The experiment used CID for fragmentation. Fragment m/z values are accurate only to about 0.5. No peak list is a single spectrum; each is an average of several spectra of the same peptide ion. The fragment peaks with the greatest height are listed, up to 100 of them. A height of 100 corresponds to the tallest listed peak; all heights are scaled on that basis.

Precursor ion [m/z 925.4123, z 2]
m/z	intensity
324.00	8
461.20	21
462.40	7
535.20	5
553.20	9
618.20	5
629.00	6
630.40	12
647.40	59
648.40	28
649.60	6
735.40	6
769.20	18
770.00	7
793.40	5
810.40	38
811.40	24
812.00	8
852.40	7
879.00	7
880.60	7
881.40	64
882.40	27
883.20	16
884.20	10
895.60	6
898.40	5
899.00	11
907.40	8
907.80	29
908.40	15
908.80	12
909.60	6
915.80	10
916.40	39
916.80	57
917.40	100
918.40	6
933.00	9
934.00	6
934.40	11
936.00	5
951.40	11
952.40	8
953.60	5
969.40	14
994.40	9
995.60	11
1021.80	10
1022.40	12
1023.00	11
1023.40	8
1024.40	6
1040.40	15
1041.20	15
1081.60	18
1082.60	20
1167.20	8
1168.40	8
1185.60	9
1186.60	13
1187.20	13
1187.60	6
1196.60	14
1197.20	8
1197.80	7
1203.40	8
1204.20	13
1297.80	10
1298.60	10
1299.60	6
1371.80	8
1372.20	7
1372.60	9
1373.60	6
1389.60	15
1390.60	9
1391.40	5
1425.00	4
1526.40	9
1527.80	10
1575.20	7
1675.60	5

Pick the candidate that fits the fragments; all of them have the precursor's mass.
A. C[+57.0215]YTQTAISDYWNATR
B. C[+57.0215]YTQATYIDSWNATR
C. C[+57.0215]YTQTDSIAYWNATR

C

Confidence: firm
Explained peaks:
y(7)+	881.40
y(5)+	647.40
precursor-H2O++	916.80
y(6)+	810.40
y(5)+ isotope	648.40
y(7)+ isotope	882.40
y(6)+ isotope	811.40
y(4)+	461.20
b(6)+	769.20
y(9)+	1081.60
b(11)+	1389.60
b(9)+	1040.40
b(8)+	969.40
y(10)+	1196.60
y(5)-NH3+	630.40
b(9)-H2O+	1022.40
b(8)-H2O+	951.40
y(8)+	994.40
b(11)-NH3+	1372.60
b(11)+ isotope	1390.60
b(4)+	553.20
b(2)+	324.00
b(10)+	1203.40
y(4)+ isotope	462.40
b(11)-NH3+ isotope	1373.60
b(14)+	1675.60
b(4)-H2O+	535.20
y(6)-NH3+	793.40